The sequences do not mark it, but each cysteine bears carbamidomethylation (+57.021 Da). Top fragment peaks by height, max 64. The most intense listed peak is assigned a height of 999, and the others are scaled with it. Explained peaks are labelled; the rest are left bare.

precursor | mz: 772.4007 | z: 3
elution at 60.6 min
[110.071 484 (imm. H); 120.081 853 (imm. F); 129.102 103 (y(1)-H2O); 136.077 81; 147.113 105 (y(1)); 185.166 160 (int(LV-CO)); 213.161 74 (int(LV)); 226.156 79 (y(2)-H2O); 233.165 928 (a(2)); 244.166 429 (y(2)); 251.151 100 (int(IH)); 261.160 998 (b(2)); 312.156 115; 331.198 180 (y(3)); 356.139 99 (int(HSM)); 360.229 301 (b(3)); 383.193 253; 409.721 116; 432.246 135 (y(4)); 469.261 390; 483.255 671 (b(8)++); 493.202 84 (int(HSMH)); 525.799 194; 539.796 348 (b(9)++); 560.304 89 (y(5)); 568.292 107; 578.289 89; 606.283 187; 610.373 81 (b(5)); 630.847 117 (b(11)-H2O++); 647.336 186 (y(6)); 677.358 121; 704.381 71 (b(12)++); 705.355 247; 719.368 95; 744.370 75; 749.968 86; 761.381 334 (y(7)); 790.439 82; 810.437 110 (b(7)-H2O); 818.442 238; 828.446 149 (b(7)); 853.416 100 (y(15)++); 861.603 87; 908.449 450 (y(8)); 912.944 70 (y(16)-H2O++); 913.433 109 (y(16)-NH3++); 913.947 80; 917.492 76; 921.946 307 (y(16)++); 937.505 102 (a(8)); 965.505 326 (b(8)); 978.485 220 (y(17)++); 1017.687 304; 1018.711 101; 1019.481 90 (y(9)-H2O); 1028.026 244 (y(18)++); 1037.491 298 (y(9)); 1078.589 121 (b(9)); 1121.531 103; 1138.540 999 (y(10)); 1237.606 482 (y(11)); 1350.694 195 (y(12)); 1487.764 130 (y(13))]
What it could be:
1) FLVIHSMHLVTEFNSQTSPK, probability 0.99
Modifications: none; Elemental formula: C105H163N27O30S; Calculated mass: 2314.1780 Da; Precursor mass error: +1.0 ppm; Share of listed intensity explained: 78%; Bond coverage: 17 of 19; Source protein: Protein disulfide-isomerase A2 (Pdia2, D3Z6P0); Neutral mass: 2314.180 Da; Residues the ladder does not order: F1-L2, S6-M7

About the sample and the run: The sample was taken from Mus musculus. Liver extracts in 8 M urea with inhibitors, mixed with heavy SILAC reference, reduced, alkylated, LysC/trypsin digested, HLB desalted; anti-malonyl-lysine immunoaffinity enrichment; nanoLC C18 90-min gradient on Orbitrap Exploris 480. Recorded for this sample: material: liver; genotype: Acsf3 knockdown (sh-Acsf3); time: 21 hour; extract: anti-malonyl-lysine antibody enrichment; spike-in: heavy SILAC liver reference mix. Proteins were cut into peptides with trypsin. The mass spectrometer used was Orbitrap Exploris 480, with HCD as the fragmentation method.